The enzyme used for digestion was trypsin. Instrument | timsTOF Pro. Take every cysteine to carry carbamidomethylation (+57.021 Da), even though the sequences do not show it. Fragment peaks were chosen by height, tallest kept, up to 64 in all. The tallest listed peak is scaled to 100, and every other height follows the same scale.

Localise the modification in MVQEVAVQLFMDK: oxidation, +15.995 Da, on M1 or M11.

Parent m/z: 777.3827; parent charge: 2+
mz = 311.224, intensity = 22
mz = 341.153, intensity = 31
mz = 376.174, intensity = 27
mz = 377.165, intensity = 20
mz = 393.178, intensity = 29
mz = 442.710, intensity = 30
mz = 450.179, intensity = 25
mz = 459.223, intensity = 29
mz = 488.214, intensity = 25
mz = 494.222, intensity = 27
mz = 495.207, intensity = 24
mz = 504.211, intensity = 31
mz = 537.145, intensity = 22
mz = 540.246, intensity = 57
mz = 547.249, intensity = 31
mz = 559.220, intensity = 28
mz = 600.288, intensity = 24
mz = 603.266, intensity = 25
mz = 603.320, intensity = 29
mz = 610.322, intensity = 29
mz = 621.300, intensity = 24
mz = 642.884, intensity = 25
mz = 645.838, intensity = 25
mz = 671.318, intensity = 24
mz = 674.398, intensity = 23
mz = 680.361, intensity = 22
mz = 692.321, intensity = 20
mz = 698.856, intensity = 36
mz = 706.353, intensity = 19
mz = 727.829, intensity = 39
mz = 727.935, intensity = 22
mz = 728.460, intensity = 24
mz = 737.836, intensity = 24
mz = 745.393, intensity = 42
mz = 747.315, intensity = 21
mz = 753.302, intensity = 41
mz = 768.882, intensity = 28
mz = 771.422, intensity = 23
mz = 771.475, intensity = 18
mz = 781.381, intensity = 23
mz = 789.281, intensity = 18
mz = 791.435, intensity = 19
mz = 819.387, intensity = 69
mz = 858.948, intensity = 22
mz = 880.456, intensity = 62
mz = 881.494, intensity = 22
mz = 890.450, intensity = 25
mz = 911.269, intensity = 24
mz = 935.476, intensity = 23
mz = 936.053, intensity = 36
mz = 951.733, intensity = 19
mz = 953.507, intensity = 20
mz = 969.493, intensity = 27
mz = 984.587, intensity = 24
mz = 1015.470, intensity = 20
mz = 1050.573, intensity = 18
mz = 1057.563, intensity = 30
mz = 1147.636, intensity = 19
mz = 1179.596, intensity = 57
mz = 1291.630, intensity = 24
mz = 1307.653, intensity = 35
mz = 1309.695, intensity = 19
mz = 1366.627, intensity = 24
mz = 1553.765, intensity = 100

The site is M1, and the peptide is written M[Oxidation]VQEVAVQLFMDK. y4 at 540.246, y7 at 880.456 and y10 at 1179.596 can be explained by M1 but not by M11.

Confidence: 90%
Ion assignments: 393.18 is y3, 504.21 is b4, 540.25 is y4, 603.27 is b5, 768.88 is parent-NH3++, 781.38 is y6, 880.46 is y7, 1050.57 is y9, 1179.60 is y10, 1307.65 is y11, 1553.77 is parent